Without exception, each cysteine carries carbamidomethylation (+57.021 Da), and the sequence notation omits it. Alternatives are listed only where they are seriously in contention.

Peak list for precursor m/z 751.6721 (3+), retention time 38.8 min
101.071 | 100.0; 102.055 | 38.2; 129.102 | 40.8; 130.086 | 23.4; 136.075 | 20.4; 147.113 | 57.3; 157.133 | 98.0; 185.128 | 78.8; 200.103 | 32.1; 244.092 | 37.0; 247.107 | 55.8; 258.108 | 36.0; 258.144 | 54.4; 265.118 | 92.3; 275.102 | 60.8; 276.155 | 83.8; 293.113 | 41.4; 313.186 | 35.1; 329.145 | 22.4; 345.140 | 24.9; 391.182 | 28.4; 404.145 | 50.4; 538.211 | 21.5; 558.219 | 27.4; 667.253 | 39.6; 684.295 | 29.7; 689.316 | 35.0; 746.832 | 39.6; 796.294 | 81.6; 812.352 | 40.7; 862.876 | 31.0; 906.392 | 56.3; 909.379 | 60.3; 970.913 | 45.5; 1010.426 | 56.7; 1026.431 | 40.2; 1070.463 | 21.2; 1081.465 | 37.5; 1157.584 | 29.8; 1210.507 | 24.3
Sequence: LAQESTMDMENDKQQLDEK, probability 0.99
Calculated monoisotopic mass: 2251.9937 Da | Error: +0.4 ppm | Intensity explained: 60% | Bonds covered: 11 of 18 | Protein: Myosin-8 (MYH8, P13535) | Protein's organism: Homo sapiens | Order taken from the database: M9-L16
Assigned peaks: 101.07 -> Q immonium, 102.06 -> E immonium, 129.10 -> y1-H2O, 130.09 -> y1-NH3, 147.11 -> y1, 157.13 -> a2, 185.13 -> b2, 200.10 -> internal AQ, 244.09 -> internal EN, 258.11 -> internal QE, 258.14 -> y2-H2O, 276.16 -> y2, 313.19 -> b3, 329.15 -> internal AQE, 345.14 -> internal QES, 391.18 -> y3, 689.32 -> y11(2+), 746.83 -> y12(2+), 812.35 -> y13(2+), 862.88 -> y14(2+), 906.39 -> y15(2+), 970.91 -> y16(2+), 1026.43 -> y17-NH3(2+), 1070.46 -> y18(2+)

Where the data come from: This sample is of Homo sapiens origin. Digestion protease: trypsin. Ion dissociation was performed by HCD.